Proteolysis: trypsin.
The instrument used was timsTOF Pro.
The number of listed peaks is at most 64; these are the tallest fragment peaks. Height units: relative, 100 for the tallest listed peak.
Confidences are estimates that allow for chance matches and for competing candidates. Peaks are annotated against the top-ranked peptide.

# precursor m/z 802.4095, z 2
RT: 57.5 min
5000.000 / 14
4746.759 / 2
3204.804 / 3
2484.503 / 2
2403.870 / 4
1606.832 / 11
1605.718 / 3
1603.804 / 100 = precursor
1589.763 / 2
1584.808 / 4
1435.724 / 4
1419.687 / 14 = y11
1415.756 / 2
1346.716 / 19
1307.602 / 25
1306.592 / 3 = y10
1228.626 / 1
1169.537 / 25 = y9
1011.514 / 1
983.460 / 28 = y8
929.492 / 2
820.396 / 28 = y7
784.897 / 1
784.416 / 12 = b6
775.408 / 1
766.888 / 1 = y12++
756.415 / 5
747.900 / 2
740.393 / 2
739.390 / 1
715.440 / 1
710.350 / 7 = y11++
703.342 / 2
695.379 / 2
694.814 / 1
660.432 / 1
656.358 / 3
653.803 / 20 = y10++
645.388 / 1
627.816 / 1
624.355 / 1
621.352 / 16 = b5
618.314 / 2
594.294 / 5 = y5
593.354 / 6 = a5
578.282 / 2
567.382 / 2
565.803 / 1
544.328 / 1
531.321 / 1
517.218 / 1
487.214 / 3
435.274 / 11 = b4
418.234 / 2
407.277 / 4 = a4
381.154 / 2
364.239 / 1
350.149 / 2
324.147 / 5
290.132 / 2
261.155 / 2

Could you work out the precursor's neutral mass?
Using (m/z − 1.00728) × 2, the mass is 1602.804 Da.

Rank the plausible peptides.
AIIHWYPEFGTNR
Certainty: confident

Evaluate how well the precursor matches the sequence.
Calculated m/z: 802.4044; error: +6.3 ppm.